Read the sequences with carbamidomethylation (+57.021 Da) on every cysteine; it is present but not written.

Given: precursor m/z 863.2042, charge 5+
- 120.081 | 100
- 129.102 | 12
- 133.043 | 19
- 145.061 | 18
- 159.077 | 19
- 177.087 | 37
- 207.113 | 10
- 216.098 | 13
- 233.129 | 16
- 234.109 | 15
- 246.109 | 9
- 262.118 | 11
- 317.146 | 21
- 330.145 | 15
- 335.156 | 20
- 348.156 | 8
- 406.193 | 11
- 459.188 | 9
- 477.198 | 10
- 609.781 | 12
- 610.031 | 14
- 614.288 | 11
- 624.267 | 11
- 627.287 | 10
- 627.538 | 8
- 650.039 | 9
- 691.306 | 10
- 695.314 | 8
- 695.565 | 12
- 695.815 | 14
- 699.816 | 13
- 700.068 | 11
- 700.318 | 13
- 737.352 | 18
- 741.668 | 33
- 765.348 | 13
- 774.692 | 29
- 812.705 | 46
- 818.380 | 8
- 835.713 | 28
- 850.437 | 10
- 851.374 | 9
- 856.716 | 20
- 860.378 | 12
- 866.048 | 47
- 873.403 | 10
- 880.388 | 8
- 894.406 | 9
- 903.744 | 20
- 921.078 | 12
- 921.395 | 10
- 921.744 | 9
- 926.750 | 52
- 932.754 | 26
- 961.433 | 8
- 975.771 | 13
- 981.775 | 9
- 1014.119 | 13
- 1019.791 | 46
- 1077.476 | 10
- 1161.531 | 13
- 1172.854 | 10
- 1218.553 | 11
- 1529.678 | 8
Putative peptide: DTRCNNTSKPSHTVDAHTAEVNCLSFNPYSEFILATGSA [highly likely]
Chemical formula: C182H279N53O65S2
Theoretical neutral mass: 4310.9597 Da
Precursor mass error: +5.8 ppm
Bond coverage: 15 of 38
Protein match: Probable histone-binding protein Caf1 (LOC113509042, A0A7E5X604)
Position in protein: 258-296
Observed mass: 4310.985 Da
What each peak is:
- 120.081 | 100 "imm F"
- 129.102 | 12 "unassigned"
- 133.043 | 19 "imm C(cam)"
- 145.061 | 18 "internal GS"
- 159.077 | 19 "y2-H2O"
- 177.087 | 37 "y2"
- 207.113 | 10 "unassigned"
- 216.098 | 13 "y3-H2O"
- 233.129 | 16 "unassigned"
- 234.109 | 15 "y3"
- 246.109 | 9 "internal TGS"
- 262.118 | 11 "internal FN"
- 317.146 | 21 "y4-H2O"
- 330.145 | 15 "internal PYS-H2O"
- 335.156 | 20 "y4"
- 348.156 | 8 "internal PYS"
- 406.193 | 11 "y5"
- 459.188 | 9 "unassigned"
- 477.198 | 10 "internal PYSE"
- 609.781 | 12 "unassigned"
- 610.031 | 14 "unassigned"
- 614.288 | 11 "unassigned"
- 624.267 | 11 "internal PYSEF"
- 627.287 | 10 "unassigned"
- 627.538 | 8 "unassigned"
- 650.039 | 9 "unassigned"
- 691.306 | 10 "b12-NH3^2"
- 695.314 | 8 "unassigned"
- 695.565 | 12 "unassigned"
- 695.815 | 14 "unassigned"
- 699.816 | 13 "b12^2"
- 700.068 | 11 "unassigned"
- 700.318 | 13 "b12^2 13C"
- 737.352 | 18 "internal PYSEFI"
- 741.668 | 33 "b20^3"
- 765.348 | 13 "unassigned"
- 774.692 | 29 "b21^3"
- 812.705 | 46 "b22^3"
- 818.380 | 8 "unassigned"
- 835.713 | 28 "unassigned"
- 850.437 | 10 "unassigned"
- 851.374 | 9 "unassigned"
- 856.716 | 20 "unassigned"
- 860.378 | 12 "unassigned"
- 866.048 | 47 "b23^3"
- 873.403 | 10 "unassigned"
- 880.388 | 8 "unassigned"
- 894.406 | 9 "unassigned"
- 903.744 | 20 "b24^3"
- 921.078 | 12 "unassigned"
- 921.395 | 10 "unassigned"
- 921.744 | 9 "unassigned"
- 926.750 | 52 "unassigned"
- 932.754 | 26 "b25^3"
- 961.433 | 8 "b17^2"
- 975.771 | 13 "unassigned"
- 981.775 | 9 "b26^3"
- 1014.119 | 13 "unassigned"
- 1019.791 | 46 "b27^3"
- 1077.476 | 10 "b9"
- 1161.531 | 13 "b21^2"
- 1172.854 | 10 "unassigned"
- 1218.553 | 11 "b22^2"
- 1529.678 | 8 "unassigned"

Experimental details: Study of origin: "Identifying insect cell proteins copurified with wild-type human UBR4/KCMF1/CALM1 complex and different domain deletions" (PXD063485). The sample material stems from Trichoplusia ni. The sample: strain: High Five cells; material: purified recombinant human UBR4/KCMF1/CALM1 complex with copurified insect proteins; extract: HisTrap affinity and size-exclusion purification. The digestion used Asp-N. MS/MS on Orbitrap Exploris 480, fragmentation by HCD.